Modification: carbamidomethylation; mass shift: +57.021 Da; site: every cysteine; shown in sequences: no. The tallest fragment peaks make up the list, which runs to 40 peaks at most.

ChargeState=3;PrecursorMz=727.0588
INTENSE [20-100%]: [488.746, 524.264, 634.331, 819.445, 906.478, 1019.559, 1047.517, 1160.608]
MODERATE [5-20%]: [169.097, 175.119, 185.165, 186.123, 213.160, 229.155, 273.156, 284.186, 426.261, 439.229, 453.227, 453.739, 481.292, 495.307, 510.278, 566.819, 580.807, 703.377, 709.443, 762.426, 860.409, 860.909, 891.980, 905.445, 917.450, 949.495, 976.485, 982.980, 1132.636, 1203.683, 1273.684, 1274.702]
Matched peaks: {"y1": 175.12, "y6": 634.33, "y7": 762.43, "y8": 819.45, "y9": 906.48, "y9^2": 453.74, "y10": 1019.56, "y10^2": 510.28, "y11": 1132.64, "y11^2": 566.82, "y12": 1203.68, "y13": 1274.70, "y18^2": 891.98, "y19^2": 949.50, "y21^3": 703.38, "b2": 169.10, "b9": 905.45, "b9^2": 453.23, "b10": 976.49, "b10^2": 488.75, "b11": 1047.52, "b11^2": 524.26, "b12": 1160.61, "b12^2": 580.81, "b13": 1273.68, "int GK": 186.12, "int SGK": 273.16}
Peptide: APLDGHNSLAALISGKPGSAFR
ID confidence: almost certain
PTMs: none | Chemical formula: C96H155N29O29 | Matched intensity: 83% | Bonds covered: 13 of 21 | Precursor neutral mass: 2178.155 Da | Residues whose order the peaks leave open: G5-L9, P17-F21

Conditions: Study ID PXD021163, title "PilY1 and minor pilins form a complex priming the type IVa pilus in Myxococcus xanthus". Biological source: Myxococcus xanthus DK 1622. Experimental condition: strain: DK1622 derivative. Proteins were proteolysed with trypsin. For these measurements the instrument was Q Exactive.